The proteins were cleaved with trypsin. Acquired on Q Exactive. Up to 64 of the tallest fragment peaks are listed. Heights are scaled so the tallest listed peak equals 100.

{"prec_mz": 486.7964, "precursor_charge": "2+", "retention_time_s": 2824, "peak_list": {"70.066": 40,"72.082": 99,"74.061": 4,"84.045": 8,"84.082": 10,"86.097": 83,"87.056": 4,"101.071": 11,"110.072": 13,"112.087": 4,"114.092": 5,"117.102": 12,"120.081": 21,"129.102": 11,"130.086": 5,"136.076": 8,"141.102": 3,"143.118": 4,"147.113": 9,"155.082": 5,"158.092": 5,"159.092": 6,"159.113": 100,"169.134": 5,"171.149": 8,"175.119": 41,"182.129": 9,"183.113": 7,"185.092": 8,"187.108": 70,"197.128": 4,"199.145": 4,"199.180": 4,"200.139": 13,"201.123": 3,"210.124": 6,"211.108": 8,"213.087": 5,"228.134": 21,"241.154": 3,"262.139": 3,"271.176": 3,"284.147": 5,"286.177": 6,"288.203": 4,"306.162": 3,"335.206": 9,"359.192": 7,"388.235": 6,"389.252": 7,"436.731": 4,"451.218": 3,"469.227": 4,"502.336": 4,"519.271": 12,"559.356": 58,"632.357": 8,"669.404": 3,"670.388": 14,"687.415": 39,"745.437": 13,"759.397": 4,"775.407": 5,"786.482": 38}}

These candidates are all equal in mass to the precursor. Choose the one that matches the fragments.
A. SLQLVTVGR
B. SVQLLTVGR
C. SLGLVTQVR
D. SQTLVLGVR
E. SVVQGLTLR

Choice E, SVVQGLTLR. The matched b and y ions number 2 for A, 3 for B, 2 for C, 1 for D and 9 for E.

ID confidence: 99%
Annotated peaks: a(2) 159.11, Imm-V 72.08, Imm-L/I 86.10, b(2) 187.11, y(5) 559.36, y(1) 175.12, y(6) 687.42, y(7) 786.48, internal VQ 228.13, y(6)-NH3 670.39, internal VQ-CO 200.14, Imm-Q 101.07, y(6)-H2O++ 335.21, internal VV-CO 171.15, Imm-Q-NH3 84.05, y(3) 389.25, b(3) 286.18, y(1)-NH3 158.09, Imm-T 74.06, y(2) 288.20, y(4) 502.34, internal VV 199.15, Imm-R-NH3 112.09, y(6)-H2O 669.40, y(2)-NH3 271.18